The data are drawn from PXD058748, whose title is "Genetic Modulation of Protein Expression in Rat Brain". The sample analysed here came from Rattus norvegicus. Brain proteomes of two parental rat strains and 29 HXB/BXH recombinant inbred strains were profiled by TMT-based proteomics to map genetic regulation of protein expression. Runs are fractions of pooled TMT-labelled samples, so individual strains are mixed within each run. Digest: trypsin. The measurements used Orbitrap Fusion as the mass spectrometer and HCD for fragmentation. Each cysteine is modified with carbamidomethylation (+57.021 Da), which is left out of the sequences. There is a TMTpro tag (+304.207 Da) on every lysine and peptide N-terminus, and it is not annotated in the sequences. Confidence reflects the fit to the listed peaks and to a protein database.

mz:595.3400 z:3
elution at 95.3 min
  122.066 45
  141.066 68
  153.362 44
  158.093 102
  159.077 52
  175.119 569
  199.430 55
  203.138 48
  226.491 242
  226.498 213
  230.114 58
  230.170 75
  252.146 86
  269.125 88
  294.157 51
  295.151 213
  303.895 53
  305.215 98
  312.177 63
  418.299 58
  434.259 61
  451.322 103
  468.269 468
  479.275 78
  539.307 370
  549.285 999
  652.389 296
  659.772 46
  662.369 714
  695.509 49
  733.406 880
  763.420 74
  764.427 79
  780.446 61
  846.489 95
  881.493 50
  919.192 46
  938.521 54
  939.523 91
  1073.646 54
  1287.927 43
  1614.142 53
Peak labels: 175.119 [y1]; 312.177 [y2]; 468.269 [y4]; 539.307 [y5]; 652.389 [y6]; 780.446 [y7]; 881.493 [y8]; 938.521 [y9]; 434.259 [b1]; 549.285 [b2]; 662.369 [b3]; 733.406 [b4]; 846.489 [b5]; 158.093 [y1-NH3]; 295.151 [y2-NH3]; 763.420 [y7-NH3]; 141.066 [int GT-H2O]; 159.077 [int GT]; 230.114 [int TQ]; 294.157 [int GVH]; 305.215 [cleaved tag]
Best hit: EDLALGTQLAGVHR
P(correct): 99%
Modified residues: only the fixed ones
Formula: C71[13C]7H131N21[15N]2O24
Theoretical neutral mass: 1782.9913 Da
Matched intensity: 77%
Bonds covered: 12 of 13